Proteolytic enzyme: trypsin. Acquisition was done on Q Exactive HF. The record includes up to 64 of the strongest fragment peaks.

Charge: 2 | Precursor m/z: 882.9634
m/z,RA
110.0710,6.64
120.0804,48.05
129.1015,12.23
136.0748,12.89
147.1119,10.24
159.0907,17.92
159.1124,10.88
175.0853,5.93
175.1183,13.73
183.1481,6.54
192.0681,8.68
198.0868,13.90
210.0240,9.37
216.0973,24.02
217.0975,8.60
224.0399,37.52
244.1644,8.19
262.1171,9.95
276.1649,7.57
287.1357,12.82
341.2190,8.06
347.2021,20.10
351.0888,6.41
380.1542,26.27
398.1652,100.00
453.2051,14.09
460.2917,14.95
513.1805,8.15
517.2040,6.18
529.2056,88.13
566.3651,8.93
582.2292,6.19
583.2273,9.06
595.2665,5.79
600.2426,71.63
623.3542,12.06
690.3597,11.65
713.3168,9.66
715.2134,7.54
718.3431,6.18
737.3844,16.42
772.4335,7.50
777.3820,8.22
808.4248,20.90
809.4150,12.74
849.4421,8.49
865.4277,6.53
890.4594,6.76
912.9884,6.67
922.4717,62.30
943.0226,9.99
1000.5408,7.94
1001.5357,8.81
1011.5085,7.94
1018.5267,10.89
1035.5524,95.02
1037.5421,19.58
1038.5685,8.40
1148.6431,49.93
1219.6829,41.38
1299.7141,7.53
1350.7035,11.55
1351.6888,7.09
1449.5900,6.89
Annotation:
y1 +R: 175.1183
y2 +T: 276.1649
y3 +A: 347.2021
y4 +I: 460.2917
y5 +Y: 623.3542
y6 +N: 737.3844
y7 +A: 808.4248
y8 +N: 922.4717
y9 +L: 1035.5524
y10 +I: 1148.6431
y11 +A: 1219.6829
y12 +M: 1350.7035
b3 +QAS: 287.1357
y9-NH3: 1018.5267
b4-NH3: 398.1652
b5-NH3: 529.2056
b6-NH3: 600.2426
b7-NH3: 713.3168
b10-NH3: 1011.5085
internal-SQ-H2O: 198.0868
internal-SQ: 216.0973
internal-ILN: 341.2190
immonium Y: 136.0748
Best hit: QASQMAILNANYIATR
Chance of being right: 85%
Alternative assignments: other, probability 15%
Mods: none | Chemical formula: C75H125N23O24S | Intensity explained: 62% | Bonds covered: 13 of 15 | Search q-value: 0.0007 | Neutral mass: 1763.912 Da | Residues the ladder does not order: Q1-S3